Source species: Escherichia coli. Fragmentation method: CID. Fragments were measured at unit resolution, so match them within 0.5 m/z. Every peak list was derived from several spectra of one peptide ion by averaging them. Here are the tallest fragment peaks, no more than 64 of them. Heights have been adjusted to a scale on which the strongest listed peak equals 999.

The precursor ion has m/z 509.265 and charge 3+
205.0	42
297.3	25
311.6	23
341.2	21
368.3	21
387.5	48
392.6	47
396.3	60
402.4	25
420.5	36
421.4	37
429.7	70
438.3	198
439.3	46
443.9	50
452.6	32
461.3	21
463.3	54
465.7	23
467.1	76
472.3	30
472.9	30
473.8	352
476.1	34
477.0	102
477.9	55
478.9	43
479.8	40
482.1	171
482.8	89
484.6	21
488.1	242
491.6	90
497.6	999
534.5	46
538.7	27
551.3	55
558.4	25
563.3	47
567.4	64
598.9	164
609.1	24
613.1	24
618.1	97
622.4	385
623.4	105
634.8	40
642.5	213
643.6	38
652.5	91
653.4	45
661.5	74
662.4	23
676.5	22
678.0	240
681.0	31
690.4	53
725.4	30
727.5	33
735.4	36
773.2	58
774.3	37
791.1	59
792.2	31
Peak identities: b2 (205.0) | y3 (341.2) | y4 (438.3) | y4 M+1 (439.3) | y10^2 (482.1) | b11^2 (488.1) | y5 (551.3) | b6 (563.3) | y13^2 (618.1) | y6 (622.4) | y6 M+1 (623.4) | y14-H2O^2 (652.5) | y7 (735.4)
First choice: M[+15.9949]GSTGIGNGIAIPHGK
Reliability: 99%
Other contenders: none close
Modified residues: oxidation on M1
Molecular formula: C64H108N20O21S
Calculated mass: 1524.7719 Da
Intensity explained: 28%
Cleavages seen: 8 of 15
Organism: Escherichia coli